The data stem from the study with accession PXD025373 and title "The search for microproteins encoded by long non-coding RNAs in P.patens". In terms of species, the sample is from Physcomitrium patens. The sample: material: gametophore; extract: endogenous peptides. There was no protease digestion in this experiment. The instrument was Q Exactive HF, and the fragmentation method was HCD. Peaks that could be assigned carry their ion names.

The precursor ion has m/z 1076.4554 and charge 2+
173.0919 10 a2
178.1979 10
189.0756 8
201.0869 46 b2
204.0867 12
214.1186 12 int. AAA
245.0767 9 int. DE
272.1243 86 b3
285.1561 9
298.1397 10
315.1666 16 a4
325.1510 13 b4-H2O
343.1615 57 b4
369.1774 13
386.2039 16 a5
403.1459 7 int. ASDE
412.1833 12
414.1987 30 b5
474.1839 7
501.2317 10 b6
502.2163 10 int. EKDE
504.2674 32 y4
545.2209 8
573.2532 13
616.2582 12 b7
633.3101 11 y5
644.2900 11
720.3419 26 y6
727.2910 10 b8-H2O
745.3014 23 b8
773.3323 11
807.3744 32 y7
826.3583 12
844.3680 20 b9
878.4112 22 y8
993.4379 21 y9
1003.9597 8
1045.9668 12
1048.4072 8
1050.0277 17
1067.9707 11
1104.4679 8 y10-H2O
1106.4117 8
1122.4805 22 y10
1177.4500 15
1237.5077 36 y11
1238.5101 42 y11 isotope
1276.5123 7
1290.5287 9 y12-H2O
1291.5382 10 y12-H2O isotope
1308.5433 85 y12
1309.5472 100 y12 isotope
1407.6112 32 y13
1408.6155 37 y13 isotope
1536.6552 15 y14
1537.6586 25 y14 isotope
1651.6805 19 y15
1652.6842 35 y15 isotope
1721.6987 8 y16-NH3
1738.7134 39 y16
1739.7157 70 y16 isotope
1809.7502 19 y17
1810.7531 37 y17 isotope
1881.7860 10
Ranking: {"AEAAASDEVADEDASSEKDEL": "almost certain, 99%"}
PTMs: none
Monoisotopic mass: 2150.8975 Da
Intensity explained: 84%
Bond coverage: 16 of 20
Measured neutral mass: 2150.896 Da
Order not fixed by the main ion series: A1-E2, K18-L21